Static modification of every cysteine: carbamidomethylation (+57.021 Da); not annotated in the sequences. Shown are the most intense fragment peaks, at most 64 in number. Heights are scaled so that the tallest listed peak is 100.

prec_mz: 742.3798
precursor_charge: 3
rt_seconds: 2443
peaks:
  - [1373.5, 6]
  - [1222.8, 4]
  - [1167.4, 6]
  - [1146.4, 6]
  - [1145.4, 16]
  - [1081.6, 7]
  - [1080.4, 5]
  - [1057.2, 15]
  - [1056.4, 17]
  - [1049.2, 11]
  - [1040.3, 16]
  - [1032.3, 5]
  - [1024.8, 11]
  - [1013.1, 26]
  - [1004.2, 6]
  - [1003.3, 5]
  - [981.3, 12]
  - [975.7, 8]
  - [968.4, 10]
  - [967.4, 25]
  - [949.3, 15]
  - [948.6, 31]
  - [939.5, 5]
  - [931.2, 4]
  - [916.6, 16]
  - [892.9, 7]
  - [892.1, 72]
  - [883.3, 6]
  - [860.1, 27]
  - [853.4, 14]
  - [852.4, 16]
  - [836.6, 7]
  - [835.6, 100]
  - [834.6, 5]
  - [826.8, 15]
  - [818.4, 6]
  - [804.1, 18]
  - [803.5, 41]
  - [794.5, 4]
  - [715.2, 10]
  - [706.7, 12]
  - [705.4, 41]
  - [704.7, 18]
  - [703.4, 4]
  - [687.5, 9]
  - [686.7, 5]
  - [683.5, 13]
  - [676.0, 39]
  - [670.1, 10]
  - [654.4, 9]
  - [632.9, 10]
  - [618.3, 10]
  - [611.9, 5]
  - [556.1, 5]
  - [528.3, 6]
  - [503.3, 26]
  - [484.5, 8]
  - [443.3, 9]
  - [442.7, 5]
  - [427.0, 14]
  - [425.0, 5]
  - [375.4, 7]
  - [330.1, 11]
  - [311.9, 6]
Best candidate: ISELLGM(+15.99)DKAALDFSDAREK (99%)
Formula: C95H157N25O34S | Monoisotopic mass: 2224.1045 Da | Bonds covered: 14 of 19 | Species: Mus musculus | Stretches of unproven order: G6-K9, A17-R18
Identified fragments:
| m/z | ion |
|---|---|
| 835.6 | y15²⁺ |
| 892.1 | y16²⁺ |
| 705.4 | y6 |
| 676.0 | y12²⁺ or y18³⁺ |
| 948.6 | y17²⁺ |
| 503.3 | y4 |
| 1013.1 | y18²⁺ |
| 967.4 | y8 |
| 704.7 | y19³⁺ |
| 1056.4 | y19²⁺ or b10-H2O |
| 1145.4 | b11 |
| 852.4 | y7 |
| 1040.3 | b19²⁺ |
| 427.0 | y7²⁺ |
| 330.1 | b3 |
| 632.9 | y17³⁺ |
| 968.4 | y8 isotope |
| 618.3 | y5 |
| 687.5 | b13²⁺ |
| 443.3 | b4 |
| 975.7 | b18²⁺ |
| 1146.4 | b11 isotope |
| 528.3 | a5 |
| 611.9 | y11²⁺ |
| 1003.3 | b9 |
| 939.5 | y17-H2O²⁺ |
| 1080.4 | y9 |

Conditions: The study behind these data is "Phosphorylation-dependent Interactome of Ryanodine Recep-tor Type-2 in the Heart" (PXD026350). The sample analysed here came from Mus musculus. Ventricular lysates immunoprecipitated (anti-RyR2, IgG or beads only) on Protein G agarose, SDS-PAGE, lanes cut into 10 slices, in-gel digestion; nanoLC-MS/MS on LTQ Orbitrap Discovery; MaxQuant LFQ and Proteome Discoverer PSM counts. Sample details: material: heart ventricle lysate. The digestion used trypsin. Which instrument and fragmentation? LTQ Orbitrap Discovery and CID. Fragment masses are of low resolution, good to about 0.5 m/z.